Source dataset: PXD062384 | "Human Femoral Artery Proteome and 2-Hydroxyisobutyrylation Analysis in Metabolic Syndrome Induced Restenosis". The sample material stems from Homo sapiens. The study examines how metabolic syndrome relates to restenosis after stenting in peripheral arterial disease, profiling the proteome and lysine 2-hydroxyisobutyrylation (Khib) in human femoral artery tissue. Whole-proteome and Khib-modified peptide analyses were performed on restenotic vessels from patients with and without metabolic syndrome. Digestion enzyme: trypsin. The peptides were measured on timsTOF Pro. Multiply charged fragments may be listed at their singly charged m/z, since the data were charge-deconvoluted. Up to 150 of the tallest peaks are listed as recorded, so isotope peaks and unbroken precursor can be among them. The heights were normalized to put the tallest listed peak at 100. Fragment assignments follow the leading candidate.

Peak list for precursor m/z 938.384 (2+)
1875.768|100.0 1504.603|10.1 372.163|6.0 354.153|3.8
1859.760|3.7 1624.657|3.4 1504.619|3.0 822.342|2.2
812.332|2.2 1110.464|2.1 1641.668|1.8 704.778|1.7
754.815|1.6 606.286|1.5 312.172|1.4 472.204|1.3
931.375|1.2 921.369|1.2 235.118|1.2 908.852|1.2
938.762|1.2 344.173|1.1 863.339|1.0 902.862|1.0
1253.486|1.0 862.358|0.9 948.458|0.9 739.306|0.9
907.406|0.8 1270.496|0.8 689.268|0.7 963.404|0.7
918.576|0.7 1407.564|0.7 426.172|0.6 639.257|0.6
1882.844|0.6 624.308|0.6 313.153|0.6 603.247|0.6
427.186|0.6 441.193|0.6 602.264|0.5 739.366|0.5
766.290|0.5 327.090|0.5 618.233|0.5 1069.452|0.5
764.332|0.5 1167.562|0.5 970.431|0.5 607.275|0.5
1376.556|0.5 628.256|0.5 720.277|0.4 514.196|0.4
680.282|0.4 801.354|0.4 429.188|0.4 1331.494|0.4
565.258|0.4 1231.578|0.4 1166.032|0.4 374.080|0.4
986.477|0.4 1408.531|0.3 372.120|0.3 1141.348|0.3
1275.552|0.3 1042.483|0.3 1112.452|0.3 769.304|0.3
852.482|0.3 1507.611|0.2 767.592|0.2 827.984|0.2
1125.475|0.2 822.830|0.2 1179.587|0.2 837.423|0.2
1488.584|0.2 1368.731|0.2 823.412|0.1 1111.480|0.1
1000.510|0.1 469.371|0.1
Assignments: 1875.768 parent, 1504.603 y11, 372.163 b3, 354.153 b3-H2O, 1624.657 y12-NH3, 812.332 y12-H2O^2+, 1110.464 y8, 1641.668 y12, 606.286 b5, 312.172 y2, 472.204 y3, 344.173 a3, 902.862 y13^2+, 1253.486 y9-NH3, 862.358 y6, 1270.496 y9, 963.404 y7, 1407.564 y10, 603.247 y4, 628.256 b10-H2O^2+
Matches:
1) AYHPHC(+57.02)FTC(+57.02)VMC(+57.02)HR: 0.99
Mods: carbamidomethylation on C6, carbamidomethylation on C9 and carbamidomethylation on C12
Bonds covered: 11 of 13
Protein match: Lipoma-preferred partner (LPP, Q93052)
Position in protein: 494-507
Precursor neutral mass: 1874.753 Da
Residues the ladder does not order: C9-V10, H13-R14